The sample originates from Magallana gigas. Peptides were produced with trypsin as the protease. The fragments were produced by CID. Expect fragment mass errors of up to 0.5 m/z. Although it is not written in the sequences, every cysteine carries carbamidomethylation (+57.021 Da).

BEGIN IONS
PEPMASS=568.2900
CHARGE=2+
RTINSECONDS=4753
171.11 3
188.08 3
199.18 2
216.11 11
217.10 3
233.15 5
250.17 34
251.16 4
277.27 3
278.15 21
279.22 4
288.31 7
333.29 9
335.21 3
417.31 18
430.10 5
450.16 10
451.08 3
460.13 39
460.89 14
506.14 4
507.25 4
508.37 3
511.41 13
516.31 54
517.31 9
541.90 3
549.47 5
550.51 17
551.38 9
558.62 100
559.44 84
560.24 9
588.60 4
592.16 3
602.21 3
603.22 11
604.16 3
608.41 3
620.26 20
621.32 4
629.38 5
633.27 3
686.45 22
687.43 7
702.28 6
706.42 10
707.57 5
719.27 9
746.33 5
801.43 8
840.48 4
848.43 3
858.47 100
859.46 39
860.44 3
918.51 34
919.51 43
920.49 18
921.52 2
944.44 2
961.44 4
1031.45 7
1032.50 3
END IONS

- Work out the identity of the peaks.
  {"y8": 858.47, "y4": 516.31, "y8 iso1": 859.46, "a2": 250.17, "y6": 686.45, "b2": 278.15, "b6": 620.26, "y3": 417.31, "y9 2+": 511.41, "b6-NH3": 603.22, "b4": 450.16, "y4 iso1": 517.31, "b7": 719.27, "y7": 801.43, "y6 iso1": 687.43, "y2": 288.31, "b7-NH3": 702.28, "y5": 629.38, "y8-H2O": 840.48, "b6 iso1": 621.32, "b9": 961.44, "b3": 335.21, "b6-NH3 iso1": 604.16, "b8": 848.43, "b6-H2O": 602.21, "b4 iso1": 451.08, "b9-NH3": 944.44}

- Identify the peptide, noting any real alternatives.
  NYGDGIVELR
Estimated probability: 0.99
Other possibilities: -

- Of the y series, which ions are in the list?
  y2, y3, y4, y5, y6, y7, y8 and y9.

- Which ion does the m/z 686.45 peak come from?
  The peak at m/z 686.45 comes from y6, that is, the last 6 residues (GIVELR), charge 1+.